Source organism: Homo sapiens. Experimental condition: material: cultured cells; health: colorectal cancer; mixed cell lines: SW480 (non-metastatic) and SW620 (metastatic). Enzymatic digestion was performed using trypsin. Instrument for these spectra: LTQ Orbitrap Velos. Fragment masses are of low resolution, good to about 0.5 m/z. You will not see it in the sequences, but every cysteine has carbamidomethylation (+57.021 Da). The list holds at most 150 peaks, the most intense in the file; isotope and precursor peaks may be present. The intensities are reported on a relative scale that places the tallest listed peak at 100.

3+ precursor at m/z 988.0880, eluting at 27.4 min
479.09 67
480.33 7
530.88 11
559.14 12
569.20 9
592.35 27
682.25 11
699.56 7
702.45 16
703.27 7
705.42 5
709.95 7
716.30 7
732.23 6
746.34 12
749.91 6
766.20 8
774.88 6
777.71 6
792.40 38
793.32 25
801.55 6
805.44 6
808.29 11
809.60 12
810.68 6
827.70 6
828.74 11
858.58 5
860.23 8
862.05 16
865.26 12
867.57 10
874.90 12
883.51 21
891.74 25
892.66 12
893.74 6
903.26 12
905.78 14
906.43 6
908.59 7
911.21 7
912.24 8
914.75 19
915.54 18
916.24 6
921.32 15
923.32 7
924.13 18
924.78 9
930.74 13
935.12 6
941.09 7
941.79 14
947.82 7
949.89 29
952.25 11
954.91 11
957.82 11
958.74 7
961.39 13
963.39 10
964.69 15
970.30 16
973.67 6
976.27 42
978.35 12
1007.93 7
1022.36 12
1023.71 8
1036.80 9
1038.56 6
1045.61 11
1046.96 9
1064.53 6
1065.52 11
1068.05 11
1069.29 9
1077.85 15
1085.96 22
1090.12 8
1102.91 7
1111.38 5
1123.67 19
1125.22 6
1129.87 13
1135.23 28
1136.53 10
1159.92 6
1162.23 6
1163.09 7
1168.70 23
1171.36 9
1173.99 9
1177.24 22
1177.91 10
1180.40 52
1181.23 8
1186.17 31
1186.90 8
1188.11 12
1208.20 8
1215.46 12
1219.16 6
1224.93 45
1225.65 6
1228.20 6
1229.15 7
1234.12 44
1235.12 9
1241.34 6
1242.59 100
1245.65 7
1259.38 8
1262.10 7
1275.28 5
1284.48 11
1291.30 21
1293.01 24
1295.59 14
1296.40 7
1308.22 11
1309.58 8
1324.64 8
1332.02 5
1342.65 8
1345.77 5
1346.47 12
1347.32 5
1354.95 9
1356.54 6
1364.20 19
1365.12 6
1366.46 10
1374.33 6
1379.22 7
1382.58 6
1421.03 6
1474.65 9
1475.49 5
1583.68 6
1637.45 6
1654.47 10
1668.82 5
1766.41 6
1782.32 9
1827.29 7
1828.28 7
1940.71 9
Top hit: SSGGKGGSCSQAACSNSAQGSDESLITCKA
P(correct): 99%
Molecular formula: C112H188N38O50S3
Calculated monoisotopic mass: 2961.2499 Da
Intensity explained: 36%
Bond coverage: 15 of 29
Protein: HLA class I histocompatibility antigen, C alpha chain (HLA-C, P10321)
Residues: 337-366
Taxon: Homo sapiens
Observed mass: 2961.242 Da
Residues whose order the peaks leave open: S1-G3, G4-S10, Q11-A12, N16-S17, G20-D22, C28-A30
Peaks accounted for: y4 at 479.09, y5 at 592.35, y6 at 705.42, y7 at 792.40, y7 isotope at 793.32, b10 at 865.26, b19++ at 891.74, y17++ at 914.75, y8 at 921.32, y18++ at 949.89, b21-H2O++ at 954.91, b11-NH3 or y19-H2O++ at 976.27, b12 at 1064.53, b23++ at 1085.96, b24++ at 1129.87, b13 at 1135.23, y11 at 1180.40, y11 isotope at 1181.23, b25++ at 1186.17, b26++ at 1242.59, b27++ at 1293.01, b14 at 1295.59, b14 isotope at 1296.40, b28-H2O++ at 1364.20, y27++ at 1366.46, b15 at 1382.58, b17 at 1583.68, b18 at 1654.47